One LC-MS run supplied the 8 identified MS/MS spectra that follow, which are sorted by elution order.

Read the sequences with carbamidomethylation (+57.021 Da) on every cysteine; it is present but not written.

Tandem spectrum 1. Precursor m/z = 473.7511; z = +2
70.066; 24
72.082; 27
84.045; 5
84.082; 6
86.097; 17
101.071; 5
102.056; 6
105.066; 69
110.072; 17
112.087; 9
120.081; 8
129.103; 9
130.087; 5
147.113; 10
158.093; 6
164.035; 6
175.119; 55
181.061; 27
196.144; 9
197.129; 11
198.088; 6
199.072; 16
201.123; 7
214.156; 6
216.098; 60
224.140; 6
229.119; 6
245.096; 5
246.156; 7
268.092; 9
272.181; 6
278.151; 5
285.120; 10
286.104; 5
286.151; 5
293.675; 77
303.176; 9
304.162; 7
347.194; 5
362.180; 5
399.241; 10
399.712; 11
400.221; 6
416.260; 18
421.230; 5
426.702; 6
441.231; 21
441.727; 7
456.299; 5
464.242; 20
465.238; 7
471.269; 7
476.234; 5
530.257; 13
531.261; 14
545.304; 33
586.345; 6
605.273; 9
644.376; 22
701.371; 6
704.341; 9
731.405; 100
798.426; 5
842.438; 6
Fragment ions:
m/z 731.405: y6
m/z 216.098: b2
m/z 175.119: y1
m/z 545.304: y4
m/z 72.082: imm V
m/z 644.376: y5
m/z 416.260: y3
m/z 86.097: imm L/I
m/z 199.072: b2-NH3
m/z 285.120: b3-H2O
m/z 303.176: y2
m/z 112.087: imm R-NH3
m/z 465.238: precursor-NH3++
m/z 201.123: int VE-CO
m/z 842.438: y7-NH3
m/z 229.119: int VE
m/z 198.088: b2-H2O
m/z 158.093: y1-NH3
m/z 102.056: imm E
m/z 286.151: y2-NH3
m/z 101.071: imm Q
m/z 421.230: y7-H2O++
m/z 84.045: imm E-H2O
m/z 286.104: b3-NH3
Peptide matches: {"SQSVELQR": 0.99}
Mods: none; Bonds covered: 6 of 7; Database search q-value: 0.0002; Protein match: Circadian input-output histidine kinase CikA (FRAAL6414, Q0RBZ3); Species: Frankia alni; Observed mass: 945.488 Da

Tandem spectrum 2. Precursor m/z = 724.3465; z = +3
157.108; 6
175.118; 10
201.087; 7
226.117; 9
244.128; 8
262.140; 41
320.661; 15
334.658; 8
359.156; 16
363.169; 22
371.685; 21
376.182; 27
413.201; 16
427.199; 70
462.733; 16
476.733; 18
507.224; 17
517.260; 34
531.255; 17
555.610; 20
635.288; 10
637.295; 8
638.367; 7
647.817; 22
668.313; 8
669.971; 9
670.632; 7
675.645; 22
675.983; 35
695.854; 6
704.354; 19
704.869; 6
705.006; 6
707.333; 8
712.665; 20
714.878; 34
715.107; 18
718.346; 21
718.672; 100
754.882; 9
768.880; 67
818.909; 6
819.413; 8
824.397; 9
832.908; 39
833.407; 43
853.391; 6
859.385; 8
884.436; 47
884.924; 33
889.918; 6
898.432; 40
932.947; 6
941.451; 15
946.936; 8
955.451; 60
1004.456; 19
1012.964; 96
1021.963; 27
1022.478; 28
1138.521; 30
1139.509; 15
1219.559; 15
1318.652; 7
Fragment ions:
m/z 718.672: precursor-NH3+++
m/z 1012.964: b18++
m/z 427.199: b8++
m/z 768.880: b14++
m/z 955.451: b17++
m/z 833.407: b15++ isotope
m/z 262.140: y2
m/z 898.432: b16++
m/z 832.908: b15++
m/z 517.260: y8++
m/z 1138.521: b11
m/z 376.182: y3
m/z 647.817: b12++
m/z 363.169: b7++
m/z 718.346: precursor-H2O+++
m/z 1004.456: b18-NH3++
m/z 704.354: b13++
m/z 476.733: b9++
m/z 507.224: y4
m/z 531.255: b5
m/z 359.156: y3-NH3
m/z 635.288: y5
m/z 824.397: b15-NH3++
m/z 244.128: y2-H2O
m/z 668.313: b6
m/z 334.658: b6++
m/z 946.936: b17-NH3++
m/z 1318.652: y11
m/z 695.854: b13-NH3++
m/z 889.918: b16-NH3++
m/z 853.391: b8
Peptide matches: {"RGESTHGQVADRIEQMNDK": 0.99}
Mods: none; Bonds covered: 13 of 18; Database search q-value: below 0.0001; Protein match: Transcriptional regulator (FRAAL0711, Q0RSS5); Species: Frankia alni; Observed mass: 2170.018 Da

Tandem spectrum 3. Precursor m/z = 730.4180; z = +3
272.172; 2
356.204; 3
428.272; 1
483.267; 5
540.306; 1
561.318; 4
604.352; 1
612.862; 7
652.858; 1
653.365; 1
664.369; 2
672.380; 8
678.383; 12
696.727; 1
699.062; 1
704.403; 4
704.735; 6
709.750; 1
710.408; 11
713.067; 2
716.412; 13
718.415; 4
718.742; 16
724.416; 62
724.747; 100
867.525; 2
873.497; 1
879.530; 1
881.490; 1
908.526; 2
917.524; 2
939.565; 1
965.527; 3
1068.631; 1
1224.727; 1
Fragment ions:
m/z 724.747: precursor-NH3+++
m/z 724.416: precursor-H2O+++
m/z 612.862: y10++
m/z 483.267: b9++
m/z 561.318: b10++
m/z 356.204: b3
m/z 965.527: b9
m/z 272.172: y2
m/z 908.526: y16-H2O++
m/z 917.524: y16++
m/z 881.490: b16++
m/z 604.352: y10-NH3++
m/z 1224.727: y10
m/z 428.272: y3
m/z 939.565: y8
Peptide matches: {"AQRPALRGDREVLVAERPR": 0.90}
Mods: none; Bonds covered: 6 of 18; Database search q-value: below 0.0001; Protein match: Molecular chaperone Hsp18 (Small heat shock protein) (Hsp18, Q0RIJ5); Species: Frankia alni; Observed mass: 2188.232 Da

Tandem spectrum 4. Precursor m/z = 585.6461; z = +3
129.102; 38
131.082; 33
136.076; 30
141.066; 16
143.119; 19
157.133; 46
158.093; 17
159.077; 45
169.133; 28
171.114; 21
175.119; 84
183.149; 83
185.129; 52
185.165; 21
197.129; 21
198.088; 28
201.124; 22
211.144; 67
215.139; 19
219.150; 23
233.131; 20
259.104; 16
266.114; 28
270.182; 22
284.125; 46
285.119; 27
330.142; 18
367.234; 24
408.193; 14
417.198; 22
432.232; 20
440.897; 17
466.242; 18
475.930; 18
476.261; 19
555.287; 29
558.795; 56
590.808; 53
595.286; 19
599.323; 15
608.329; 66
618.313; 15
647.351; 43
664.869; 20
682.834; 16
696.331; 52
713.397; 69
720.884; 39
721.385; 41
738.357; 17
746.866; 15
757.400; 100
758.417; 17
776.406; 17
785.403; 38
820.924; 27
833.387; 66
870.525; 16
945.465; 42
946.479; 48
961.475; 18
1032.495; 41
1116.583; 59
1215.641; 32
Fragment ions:
m/z 175.119: y1
m/z 713.397: y13++
m/z 833.387: y7
m/z 608.329: y11++
m/z 1116.583: y10
m/z 558.795: y10++
m/z 696.331: y6
m/z 946.479: y8
m/z 159.077: b2
m/z 131.082: a2
m/z 1215.641: y11
m/z 136.076: imm Y
m/z 198.088: b3-H2O
m/z 367.234: int PLVG
m/z 417.198: y7++
m/z 270.182: int LVG
m/z 664.869: y12++
m/z 595.286: y5
m/z 466.242: y4
m/z 330.142: b4
m/z 158.093: y1-NH3
m/z 259.104: int SGN
m/z 141.066: b2-H2O
m/z 599.323: y11-H2O++
m/z 408.193: y7-H2O++
Peptide matches: {"ASGNPLVGILHTEYAGR": 0.99}
Mods: none; Bonds covered: 11 of 16; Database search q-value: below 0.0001; Protein match: Short chain dehydrogenase/reductase (FRAAL3042, Q0RLB9); Species: Frankia alni; Observed mass: 1753.916 Da

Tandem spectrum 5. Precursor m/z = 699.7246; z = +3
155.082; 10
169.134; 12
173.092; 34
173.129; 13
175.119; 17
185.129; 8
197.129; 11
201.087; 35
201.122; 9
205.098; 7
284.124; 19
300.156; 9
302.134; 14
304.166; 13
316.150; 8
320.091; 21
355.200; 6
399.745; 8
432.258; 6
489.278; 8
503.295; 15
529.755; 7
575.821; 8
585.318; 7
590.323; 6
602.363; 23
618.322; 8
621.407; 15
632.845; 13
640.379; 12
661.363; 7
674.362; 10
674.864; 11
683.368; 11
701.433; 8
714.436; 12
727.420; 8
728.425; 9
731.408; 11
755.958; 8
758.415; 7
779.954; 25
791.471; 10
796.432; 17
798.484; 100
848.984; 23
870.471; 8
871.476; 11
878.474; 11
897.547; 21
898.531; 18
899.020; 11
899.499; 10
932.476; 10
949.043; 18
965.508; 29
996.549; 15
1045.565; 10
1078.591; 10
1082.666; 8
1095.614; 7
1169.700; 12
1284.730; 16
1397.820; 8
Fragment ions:
m/z 798.484: y8
m/z 201.087: b2
m/z 173.092: a2
m/z 602.363: y6
m/z 848.984: y17++
m/z 897.547: y9
m/z 284.124: b3-H2O
m/z 949.043: y19++
m/z 175.119: y1
m/z 1284.730: y13
m/z 503.295: y5
m/z 302.134: b3
m/z 173.129: int TV-CO
m/z 1169.700: y12
m/z 169.134: int VP-CO
m/z 197.129: int VP
m/z 791.471: y16++
m/z 201.122: int TV
m/z 300.156: int DAL
m/z 1082.666: y11
m/z 701.433: y7
m/z 185.129: int AL
m/z 316.150: int TVD
m/z 399.745: y8++
m/z 1397.820: y14
m/z 755.958: y15++
m/z 432.258: y4
Peptide matches: {"AETVDALLDSGKVPVVASVAR": 0.99}
Mods: none; Bonds covered: 16 of 20; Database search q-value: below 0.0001; Protein match: Acetylglutamate kinase (argB, Q0RFA8); Species: Frankia alni; Observed mass: 2096.152 Da

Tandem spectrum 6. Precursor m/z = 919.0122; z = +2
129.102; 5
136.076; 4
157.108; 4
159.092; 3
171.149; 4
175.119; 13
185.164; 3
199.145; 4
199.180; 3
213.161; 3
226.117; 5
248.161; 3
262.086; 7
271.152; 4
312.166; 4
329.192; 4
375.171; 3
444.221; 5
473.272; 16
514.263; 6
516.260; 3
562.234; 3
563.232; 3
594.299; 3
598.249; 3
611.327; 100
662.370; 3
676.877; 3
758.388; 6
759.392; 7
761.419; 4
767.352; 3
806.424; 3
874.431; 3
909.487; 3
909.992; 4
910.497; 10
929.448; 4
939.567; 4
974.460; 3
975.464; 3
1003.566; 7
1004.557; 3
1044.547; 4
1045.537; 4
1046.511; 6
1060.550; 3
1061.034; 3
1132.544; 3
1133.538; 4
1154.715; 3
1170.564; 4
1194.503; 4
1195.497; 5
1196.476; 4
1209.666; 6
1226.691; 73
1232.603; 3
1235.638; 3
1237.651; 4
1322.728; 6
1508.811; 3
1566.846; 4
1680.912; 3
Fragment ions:
m/z 611.327: y6
m/z 1226.691: b11
m/z 175.119: y1
m/z 910.497: precursor-NH3++
m/z 514.263: y5
m/z 1209.666: b11-NH3
m/z 157.108: y1-H2O
m/z 312.166: y3-NH3
m/z 1566.846: y15
m/z 909.992: precursor-H2O++
m/z 329.192: y3
m/z 271.152: b2
m/z 1680.912: y16
m/z 1508.811: b14
m/z 662.370: b12++
m/z 213.161: int LV
m/z 594.299: y6-NH3
m/z 676.877: y13-H2O++
m/z 185.164: int LV-CO
Peptide matches: {"RNPVATLFLVDPANPGR": 0.90}
Mods: none; Bonds covered: 6 of 16; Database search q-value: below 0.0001; Protein match: Oxidoreductase (FRAAL2477, Q0RMX0); Species: Frankia alni; Observed mass: 1836.010 Da

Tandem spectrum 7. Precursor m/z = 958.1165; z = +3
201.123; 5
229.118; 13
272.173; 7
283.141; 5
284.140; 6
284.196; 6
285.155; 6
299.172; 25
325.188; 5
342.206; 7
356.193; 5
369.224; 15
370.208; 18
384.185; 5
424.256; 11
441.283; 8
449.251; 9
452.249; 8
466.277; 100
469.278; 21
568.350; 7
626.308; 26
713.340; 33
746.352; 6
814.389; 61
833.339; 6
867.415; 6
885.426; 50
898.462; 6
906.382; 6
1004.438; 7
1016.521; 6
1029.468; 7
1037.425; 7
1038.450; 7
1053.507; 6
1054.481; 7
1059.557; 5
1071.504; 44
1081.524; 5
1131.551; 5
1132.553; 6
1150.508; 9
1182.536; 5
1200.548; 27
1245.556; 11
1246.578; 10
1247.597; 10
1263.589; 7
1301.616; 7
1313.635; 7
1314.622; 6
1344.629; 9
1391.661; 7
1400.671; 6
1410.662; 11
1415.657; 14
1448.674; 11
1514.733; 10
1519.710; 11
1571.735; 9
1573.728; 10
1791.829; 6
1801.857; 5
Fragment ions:
m/z 466.277: y4
m/z 814.389: y7
m/z 885.426: y8
m/z 1071.504: y9
m/z 713.340: y6
m/z 1200.548: y10
m/z 626.308: y5
m/z 299.172: b3
m/z 469.278: b5
m/z 370.208: b4
m/z 369.224: y3
m/z 1571.735: y14
m/z 449.251: y4-NH3
m/z 452.249: b5-NH3
m/z 441.283: a5
m/z 272.173: y2
m/z 1313.635: y11
m/z 568.350: b6
m/z 1029.468: y18-NH3++
m/z 1301.616: b12
m/z 1054.481: y9-NH3
m/z 284.140: int PW
m/z 284.196: int LAV
m/z 1053.507: y9-H2O
m/z 1791.829: y16
m/z 867.415: y8-H2O
m/z 1400.671: y12
m/z 1182.536: y10-H2O
m/z 201.123: int SL
m/z 1801.857: b17
m/z 1081.524: b10
Peptide matches: {"GQLAVVDDPWGYGNSLEWATSCPPPR": 0.99}
Mods: only the fixed ones; Bonds covered: 17 of 25; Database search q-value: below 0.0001; Protein match: Cytochrome c oxidase subunit 1 (cyoB, Q0RFI1); Species: Frankia alni; Observed mass: 2871.328 Da
Probably co-isolated: SGGTVVAVNDEFFAFAER (2+), giving y10 1245.556, y11 1344.629, y12 1415.657, y13 1514.733

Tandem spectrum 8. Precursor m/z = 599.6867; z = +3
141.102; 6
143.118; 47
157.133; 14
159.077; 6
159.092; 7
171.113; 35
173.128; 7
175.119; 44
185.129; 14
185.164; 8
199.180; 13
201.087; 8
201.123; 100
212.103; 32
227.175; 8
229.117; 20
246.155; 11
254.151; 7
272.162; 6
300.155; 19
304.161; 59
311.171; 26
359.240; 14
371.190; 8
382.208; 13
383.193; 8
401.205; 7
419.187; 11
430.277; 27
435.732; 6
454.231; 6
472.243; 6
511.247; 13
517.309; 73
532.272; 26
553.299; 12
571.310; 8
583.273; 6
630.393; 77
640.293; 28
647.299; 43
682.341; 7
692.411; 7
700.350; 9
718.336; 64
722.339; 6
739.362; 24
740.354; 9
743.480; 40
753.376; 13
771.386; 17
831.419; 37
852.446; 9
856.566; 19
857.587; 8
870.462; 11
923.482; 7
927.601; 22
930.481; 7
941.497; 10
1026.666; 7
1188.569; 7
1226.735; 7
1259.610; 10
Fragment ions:
m/z 201.123: int TV
m/z 630.393: y6
m/z 517.309: y5
m/z 143.118: a2
m/z 175.119: y1
m/z 743.480: y7
m/z 171.113: b2
m/z 430.277: y4
m/z 927.601: y9
m/z 229.117: int VE
m/z 300.155: b3
m/z 856.566: y8
m/z 771.386: b8
m/z 157.133: int AL-CO
m/z 185.129: int AL
m/z 359.240: y3
m/z 753.376: b8-H2O
m/z 199.180: int LL-CO
m/z 553.299: b6-H2O
m/z 870.462: b9
m/z 246.155: y2
m/z 941.497: b10
m/z 700.350: b7
m/z 852.446: b9-H2O
m/z 371.190: b4
m/z 571.310: b6
m/z 201.087: int EA
m/z 227.175: int LL
m/z 173.128: int TV-CO
m/z 1226.735: y12
m/z 923.482: b10-H2O
m/z 682.341: b7-H2O
m/z 401.205: int VEAT
m/z 1026.666: y10
m/z 454.231: b5-H2O
m/z 272.162: a3
m/z 472.243: b5
m/z 159.077: int SA
Peptide matches: {"AVEATVEAVALLLSALAR": 0.99}
Mods: none; Bonds covered: 16 of 17; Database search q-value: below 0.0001; Protein match: Adenylate cyclase (FRAAL6555, Q0RBK6); Species: Frankia alni; Observed mass: 1796.038 Da

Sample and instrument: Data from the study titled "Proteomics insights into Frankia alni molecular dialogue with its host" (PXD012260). Sampled organism(s): Frankia alni ACN14a. Conditions of this sample: strain: ACN14a. The enzyme used for digestion was trypsin. Acquisition instrument: Q Exactive.